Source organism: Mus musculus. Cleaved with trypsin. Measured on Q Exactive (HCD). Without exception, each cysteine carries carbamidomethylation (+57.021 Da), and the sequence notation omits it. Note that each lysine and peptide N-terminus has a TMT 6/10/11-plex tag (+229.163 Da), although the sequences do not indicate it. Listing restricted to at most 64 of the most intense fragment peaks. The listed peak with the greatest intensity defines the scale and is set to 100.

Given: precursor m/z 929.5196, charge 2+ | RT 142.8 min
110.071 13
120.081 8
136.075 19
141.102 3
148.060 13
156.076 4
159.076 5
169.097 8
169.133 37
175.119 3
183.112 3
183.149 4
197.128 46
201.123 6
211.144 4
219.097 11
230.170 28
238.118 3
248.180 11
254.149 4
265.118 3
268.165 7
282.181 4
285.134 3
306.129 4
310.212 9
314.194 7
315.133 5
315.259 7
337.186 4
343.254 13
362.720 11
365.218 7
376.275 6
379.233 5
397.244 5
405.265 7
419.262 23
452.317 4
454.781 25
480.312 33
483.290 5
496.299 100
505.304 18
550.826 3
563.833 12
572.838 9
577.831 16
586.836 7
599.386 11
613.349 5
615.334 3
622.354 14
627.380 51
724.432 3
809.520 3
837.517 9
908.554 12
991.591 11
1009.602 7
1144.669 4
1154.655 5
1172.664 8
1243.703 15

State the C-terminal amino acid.
E, that is, glutamate.

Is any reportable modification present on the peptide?
Modifications to report: none.

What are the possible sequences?
IHFPLATYAPVISAE
Match probability: 99%
Other candidates: none

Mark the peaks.
496.30 [b7-H2O(2+)] | 627.38 [b3] | 197.13 [int. PV] | 169.13 [int. PV-CO] | 480.31 [b2] | 230.17 [intact tag] | 136.08 [Imm-Y] | 505.30 [b7(2+)] | 577.83 [b8-H2O(2+)] | 1243.70 [b9] | 622.35 [b9(2+)] | 148.06 [y1] | 343.25 [b1] | 110.07 [Imm-H] | 908.55 [b6] | 599.39 [a3] | 991.59 [b7-H2O] | 219.10 [y2] | 837.52 [b5] | 310.21 [int. PVI] | 169.10 [int. AP] | 120.08 [Imm-F] | 1172.66 [b8] | 586.84 [b8(2+)] | 268.17 [int. APV] | 1009.60 [b7] | 315.26 [a1] | 201.12 [int. IS] | 159.08 [int. SA] | 1154.66 [b8-H2O] | 613.35 [b9-H2O(2+)] | 397.24 [int. PVIS] | 183.15 [int. PL-CO] | 282.18 [int. PLA] | 1144.67 [a8] | 452.32 [a2] | 306.13 [y3] | 211.14 [int. PL] | 183.11 [int. IS-H2O] | 809.52 [a5] | 285.13 [int. HF] | 615.33 [y6] | 265.12 [int. TY] | 724.43 [b4] | 141.10 [int. AP-CO]

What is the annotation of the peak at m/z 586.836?
m/z 586.836: b8(2+), the first 8 residues (IHFPLATY), charge 2+.

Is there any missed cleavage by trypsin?
Zero.